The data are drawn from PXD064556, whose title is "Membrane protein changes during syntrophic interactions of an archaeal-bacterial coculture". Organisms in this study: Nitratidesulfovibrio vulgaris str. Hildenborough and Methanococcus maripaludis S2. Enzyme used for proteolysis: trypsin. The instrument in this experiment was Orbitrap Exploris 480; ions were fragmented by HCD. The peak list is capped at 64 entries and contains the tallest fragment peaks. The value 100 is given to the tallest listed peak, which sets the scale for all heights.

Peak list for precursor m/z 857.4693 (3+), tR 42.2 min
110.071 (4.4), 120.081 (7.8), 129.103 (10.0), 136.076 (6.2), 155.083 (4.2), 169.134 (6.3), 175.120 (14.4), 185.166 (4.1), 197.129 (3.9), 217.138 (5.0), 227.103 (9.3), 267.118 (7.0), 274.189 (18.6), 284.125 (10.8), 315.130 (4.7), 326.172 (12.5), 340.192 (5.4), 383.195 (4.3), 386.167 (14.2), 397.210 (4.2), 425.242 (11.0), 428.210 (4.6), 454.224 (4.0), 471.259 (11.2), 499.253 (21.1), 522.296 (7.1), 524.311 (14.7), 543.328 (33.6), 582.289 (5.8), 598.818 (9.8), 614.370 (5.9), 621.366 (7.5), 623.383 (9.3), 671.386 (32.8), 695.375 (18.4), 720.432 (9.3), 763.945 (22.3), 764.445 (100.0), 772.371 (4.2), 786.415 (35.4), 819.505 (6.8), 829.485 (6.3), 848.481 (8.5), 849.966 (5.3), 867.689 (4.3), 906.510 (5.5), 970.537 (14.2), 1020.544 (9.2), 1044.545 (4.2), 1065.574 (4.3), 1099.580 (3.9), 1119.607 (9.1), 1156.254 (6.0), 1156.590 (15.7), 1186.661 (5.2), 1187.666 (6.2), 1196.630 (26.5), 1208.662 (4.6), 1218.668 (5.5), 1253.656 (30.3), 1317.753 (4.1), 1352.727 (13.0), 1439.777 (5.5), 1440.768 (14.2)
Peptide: AAGGEIPVPLDVVVGPELADGAPATVR (very high)
Mods: none
Calculated monoisotopic mass: 2569.3752 Da
Matched intensity: 59%
Bonds covered: 16 of 26
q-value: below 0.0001
Protein match: Phosphoglycerate kinase (pgk, P62412)
Measured neutral mass: 2569.386 Da
Residues the ladder does not order: A1-E5, P7-V8, P9-D11, L18-A19, P23-T25
Annotated peaks: 786.415 [y8], 543.328 [y5], 671.386 [y7], 1253.656 [y13], 1196.630 [y12], 499.253 [b6], 274.189 [y2], 695.375 [b8], 524.311 [int PLDVV], 175.120 [y1], 970.537 [y10], 386.167 [b5], 1352.727 [y14], 326.172 [int PLD], 471.259 [a6], 425.242 [int VPLD], 284.125 [int GPE], 598.818 [y12^2], 623.383 [int PLDVVV], 227.103 [int PE], 1020.544 [b11], 1119.607 [b12], 621.366 [int PVPLDV], 522.296 [int PVPLD], 169.134 [int PV-CO], 614.370 [y6], 1218.668 [b13], 315.130 [int AGGE], 383.195 [int VGPE], 397.210 [int GEIP], 155.083 [int GP], 1317.753 [b14], 197.129 [int PV], 1099.580 [y11]